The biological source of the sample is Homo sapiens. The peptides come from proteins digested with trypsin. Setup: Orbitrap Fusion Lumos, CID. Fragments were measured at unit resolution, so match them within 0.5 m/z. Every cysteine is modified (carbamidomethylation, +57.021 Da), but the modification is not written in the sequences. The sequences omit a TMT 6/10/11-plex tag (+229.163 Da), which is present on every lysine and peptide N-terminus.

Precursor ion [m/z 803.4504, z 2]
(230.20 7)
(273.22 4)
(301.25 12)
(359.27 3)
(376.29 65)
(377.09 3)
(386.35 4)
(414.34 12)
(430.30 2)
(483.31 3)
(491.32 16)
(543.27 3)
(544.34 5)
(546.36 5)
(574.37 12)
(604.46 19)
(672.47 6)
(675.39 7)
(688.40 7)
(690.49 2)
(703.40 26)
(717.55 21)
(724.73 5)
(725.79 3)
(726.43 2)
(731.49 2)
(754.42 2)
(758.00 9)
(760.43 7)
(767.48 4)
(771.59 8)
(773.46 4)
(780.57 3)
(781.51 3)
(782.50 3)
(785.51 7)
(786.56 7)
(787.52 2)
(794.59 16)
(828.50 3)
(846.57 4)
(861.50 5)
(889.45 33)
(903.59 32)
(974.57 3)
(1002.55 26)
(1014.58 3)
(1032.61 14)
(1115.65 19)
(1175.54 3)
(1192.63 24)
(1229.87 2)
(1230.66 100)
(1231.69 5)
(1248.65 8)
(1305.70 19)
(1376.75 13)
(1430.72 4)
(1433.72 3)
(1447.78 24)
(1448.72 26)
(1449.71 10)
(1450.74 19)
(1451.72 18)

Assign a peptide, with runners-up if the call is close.
ALCEGEIIDK (near certain)

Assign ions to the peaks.
273.22 -> a1, 301.25 -> b1, 359.27 -> y1-NH3, 376.29 -> y1, 377.09 -> y1 isotope, 386.35 -> a2, 414.34 -> b2, 491.32 -> y2, 546.36 -> a3, 574.37 -> b3, 604.46 -> y3, 675.39 -> a4, 703.40 -> b4, 717.55 -> y4, 760.43 -> b5, 794.59 -> precursor-H2O^2, 828.50 -> y5-H2O, 846.57 -> y5, 861.50 -> a6, 889.45 -> b6, 903.59 -> y6, 974.57 -> a7, 1002.55 -> b7, 1014.58 -> y7-H2O, 1032.61 -> y7, 1115.65 -> b8, 1175.54 -> y8-NH3, 1192.63 -> y8, 1230.66 -> b9, 1231.69 -> b9 isotope, 1305.70 -> y9

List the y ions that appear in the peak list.
y1, y2, y3, y4, y5, y6, y7, y8 and y9.

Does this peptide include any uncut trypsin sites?
Missed cleavages: none.